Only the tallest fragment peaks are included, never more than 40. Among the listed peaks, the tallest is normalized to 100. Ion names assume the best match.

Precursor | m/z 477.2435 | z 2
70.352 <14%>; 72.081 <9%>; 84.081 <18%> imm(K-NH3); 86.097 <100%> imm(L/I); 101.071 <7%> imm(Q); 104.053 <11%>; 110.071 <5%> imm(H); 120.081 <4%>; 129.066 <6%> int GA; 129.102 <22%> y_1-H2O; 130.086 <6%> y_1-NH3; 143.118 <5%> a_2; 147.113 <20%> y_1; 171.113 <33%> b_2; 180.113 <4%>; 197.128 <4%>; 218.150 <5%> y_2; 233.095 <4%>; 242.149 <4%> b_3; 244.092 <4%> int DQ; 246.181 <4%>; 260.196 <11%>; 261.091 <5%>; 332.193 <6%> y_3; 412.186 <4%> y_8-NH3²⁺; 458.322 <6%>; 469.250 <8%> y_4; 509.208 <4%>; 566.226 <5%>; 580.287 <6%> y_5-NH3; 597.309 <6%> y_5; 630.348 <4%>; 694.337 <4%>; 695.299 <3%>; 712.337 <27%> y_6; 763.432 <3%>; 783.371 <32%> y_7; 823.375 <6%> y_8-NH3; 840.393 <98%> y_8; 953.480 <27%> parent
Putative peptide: LGADQHNAK, 99%
Molecular formula: C39H64N14O14
Share of listed intensity explained: 82%
Backbone bonds with an ion: 8 of 8
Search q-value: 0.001
Precursor neutral mass: 952.472 Da
Specificity: one end was not made by the enzyme
Order not fixed by the main ion series: none

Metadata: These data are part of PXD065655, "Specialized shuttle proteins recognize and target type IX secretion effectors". The sample was prepared from Flavobacterium johnsoniae. Experimental condition: strain: CJ1827 (streptomycin-resistant derivative of ATCC 17061); material: cell lysate; medium: Casitone Yeast Extract (CYE); extract: anti-GFP co-immunoprecipitation after DSSO cross-linking. Peptides were produced with trypsin as the protease. The data come from Q Exactive Plus. Fragments with a clear isotope pattern were recalculated as singly charged ions.